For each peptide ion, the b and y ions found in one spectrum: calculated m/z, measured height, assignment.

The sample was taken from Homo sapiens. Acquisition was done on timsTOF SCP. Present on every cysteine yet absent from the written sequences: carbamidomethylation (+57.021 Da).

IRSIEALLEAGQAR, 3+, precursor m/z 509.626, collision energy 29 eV
(270.192, 35%) b2
(300.179, 44%) b5(2+)
(316.162, 37%) y6(2+)
(374.215, 37%) y3
(431.236, 68%) y4
(470.309, 36%) b4
(502.273, 97%) y5
(529.285, 12%) y10(2+)
(599.351, 23%) b5
(631.316, 100%) y6
(670.388, 74%) b6
(744.400, 45%) y7
(783.472, 58%) b7

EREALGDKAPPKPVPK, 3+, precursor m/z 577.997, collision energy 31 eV
(244.166, 40%) y2
(286.151, 43%) b2
(333.221, 43%) y6(2+)
(381.747, 100%) y7(2+)
(415.194, 22%) b3
(417.266, 61%) y8(2+)
(440.287, 86%) y4
(450.233, 42%) b8(2+)
(481.313, 73%) y9(2+)
(485.751, 75%) b9(2+)
(486.231, 64%) b4
(534.278, 32%) b10(2+)
(568.382, 23%) y5
(599.315, 67%) b5
(623.880, 65%) y12(2+)
(646.852, 38%) b12(2+)
(656.336, 4%) b6
(665.434, 37%) y6
(695.378, 33%) b13(2+)
(744.912, 82%) b14(2+)
(762.487, 45%) y7
(771.363, 43%) b7
(833.524, 19%) y8
(899.458, 20%) b8
(970.495, 20%) b9

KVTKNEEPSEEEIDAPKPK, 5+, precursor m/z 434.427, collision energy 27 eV
(244.166, 93%) y2
(328.192, 62%) y6(2+)
(329.218, 49%) b3
(372.261, 55%) y3
(384.734, 91%) y7(2+)
(415.224, 58%) b7(2+)
(457.313, 47%) b4
(463.751, 56%) b8(2+)
(469.313, 100%) y4
(507.267, 59%) b9(2+)
(540.350, 57%) y5
(655.377, 77%) y6
(670.341, 38%) y12(2+)
(700.399, 29%) b6
(768.461, 45%) y7
(829.441, 30%) b7
(897.504, 36%) y8
(926.494, 29%) b8
(1013.526, 29%) b9

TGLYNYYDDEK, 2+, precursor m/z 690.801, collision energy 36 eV
(272.160, 44%) b3
(391.182, 54%) y3
(435.224, 28%) b4
(506.209, 50%) y4
(549.267, 55%) b5
(669.273, 100%) y5
(712.330, 53%) b6
(832.336, 54%) y6
(946.379, 38%) y7
(1109.442, 43%) y8

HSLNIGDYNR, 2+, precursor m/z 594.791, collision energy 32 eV
(289.162, 65%) y2
(338.182, 64%) b3
(452.225, 72%) y3
(565.309, 79%) b5
(567.252, 53%) y4
(622.331, 99%) b6
(624.274, 100%) y5
(737.358, 54%) y6
(851.401, 65%) y7
(900.421, 46%) b8
(964.485, 50%) y8
(1051.517, 44%) y9